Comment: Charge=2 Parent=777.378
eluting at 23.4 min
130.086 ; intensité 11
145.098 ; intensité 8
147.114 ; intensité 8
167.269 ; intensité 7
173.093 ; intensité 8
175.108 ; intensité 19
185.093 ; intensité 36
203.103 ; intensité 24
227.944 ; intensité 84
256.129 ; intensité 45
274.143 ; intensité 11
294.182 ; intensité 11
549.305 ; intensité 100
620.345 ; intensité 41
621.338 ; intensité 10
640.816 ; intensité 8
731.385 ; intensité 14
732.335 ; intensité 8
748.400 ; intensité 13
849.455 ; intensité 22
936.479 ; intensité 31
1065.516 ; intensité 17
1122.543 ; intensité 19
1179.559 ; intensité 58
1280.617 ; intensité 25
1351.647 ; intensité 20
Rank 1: TTATGGESTQAPSAFK
Match confidence: 99%
Modifications: none; Elemental formula: C65H104N18O26; Calculated mass: 1552.7369 Da; Share of listed intensity explained: 84%; Bond coverage: 12 of 15; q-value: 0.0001; Residues the ladder does not order: P12-A14
Peak labels:
130.086 ; intensité 11 <y1-17>
145.098 ; intensité 8 <internal-TA-28>
147.114 ; intensité 8 <y1>
167.269 ; intensité 7 <?>
173.093 ; intensité 8 <internal-TA>
175.108 ; intensité 19 <a2>
185.093 ; intensité 36 <b2-18>
203.103 ; intensité 24 <b2>
227.944 ; intensité 84 <?>
256.129 ; intensité 45 <b3-18>
274.143 ; intensité 11 <b3>
294.182 ; intensité 11 <y2>
549.305 ; intensité 100 <y5>
620.345 ; intensité 41 <y6>
621.338 ; intensité 10 <?>
640.816 ; intensité 8 <y13(2+)>
731.385 ; intensité 14 <y7-17>
732.335 ; intensité 8 <?>
748.400 ; intensité 13 <y7>
849.455 ; intensité 22 <y8>
936.479 ; intensité 31 <y9>
1065.516 ; intensité 17 <y10>
1122.543 ; intensité 19 <y11>
1179.559 ; intensité 58 <y12>
1280.617 ; intensité 25 <y13>
1351.647 ; intensité 20 <y14>

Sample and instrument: Organisms in this study: Mus musculus and Heterocephalus glaber. Digested with trypsin. How were the spectra acquired? On Orbitrap Exploris 480, using HCD.